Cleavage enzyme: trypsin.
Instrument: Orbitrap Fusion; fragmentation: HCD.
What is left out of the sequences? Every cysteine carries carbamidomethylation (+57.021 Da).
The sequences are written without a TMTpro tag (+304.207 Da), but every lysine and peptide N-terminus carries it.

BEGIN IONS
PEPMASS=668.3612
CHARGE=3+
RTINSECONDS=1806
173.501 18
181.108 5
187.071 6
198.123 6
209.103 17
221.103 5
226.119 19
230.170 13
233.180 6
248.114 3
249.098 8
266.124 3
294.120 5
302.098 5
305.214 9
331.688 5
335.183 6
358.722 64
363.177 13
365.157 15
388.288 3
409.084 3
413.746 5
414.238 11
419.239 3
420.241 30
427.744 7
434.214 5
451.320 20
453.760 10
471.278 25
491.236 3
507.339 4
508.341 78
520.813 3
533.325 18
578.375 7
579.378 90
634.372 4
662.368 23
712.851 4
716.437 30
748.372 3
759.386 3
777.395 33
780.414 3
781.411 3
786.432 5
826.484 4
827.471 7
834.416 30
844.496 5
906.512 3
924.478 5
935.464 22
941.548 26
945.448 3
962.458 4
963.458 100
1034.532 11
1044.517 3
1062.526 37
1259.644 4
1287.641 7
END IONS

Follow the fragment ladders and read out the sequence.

The precursor at m/z 668.3612, charge 3+, has a neutral mass of 2002.062 Da.

y ladder (C-terminus first), start = water + proton (19.018):
y1 451.320: +432.302 = K(+304.21)
y2 508.341: +57.021 = G
y3 579.378: +71.037 = A
y4 716.437: +137.059 = H
y5 844.496: +128.059 = Q
y6 941.548: +97.052 = P
Remainder from the last y ion to MH+: 1061.52 = a stretch of undetermined residues

The b series goes from the N-terminus, and its starting value is a proton (1.007):
b1 420.241: +419.234 = D with the terminal +304.21
b2 533.325: +113.084 = L/I
b3 662.368: +129.043 = E
b4 777.395: +115.027 = D
b5 834.416: +57.021 = G
b6 963.458: +129.042 = E
b7 1062.526: +99.068 = V
b9 1287.641: +225.115 = a gap that fits P + Q (order open)

Assigned peptide DLEDGEVPQHAGK, theoretical mass 2002.062 Da. Caveat: nothing in these steps tells L from I.

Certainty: 99%
Ions assigned: 181.108 is int HA-CO, 187.071 is int GE, 198.123 is int PQ-CO, 209.103 is int HA, 226.119 is int PQ, 266.124 is int QH, 302.098 is int EDG, 305.214 is tag ion, 358.722 is y4^2+, 363.177 is int PQH, 414.238 is y5-NH3^2+, 420.241 is b1, 434.214 is int PQHA, 451.320 is y1, 471.278 is y6^2+, 491.236 is int PQHAG, 508.341 is y2, 520.813 is y7^2+, 533.325 is b2, 579.378 is y3, 634.372 is a3, 662.368 is b3, 712.851 is b10^2+, 716.437 is y4, 748.372 is b11^2+, 759.386 is b4-H2O, 777.395 is b4, 827.471 is y5-NH3, 834.416 is b5, 844.496 is y5, 935.464 is a6, 941.548 is y6, 945.448 is b6-H2O, 963.458 is b6, 1034.532 is a7, 1044.517 is b7-H2O, 1062.526 is b7, 1259.644 is a9, 1287.641 is b9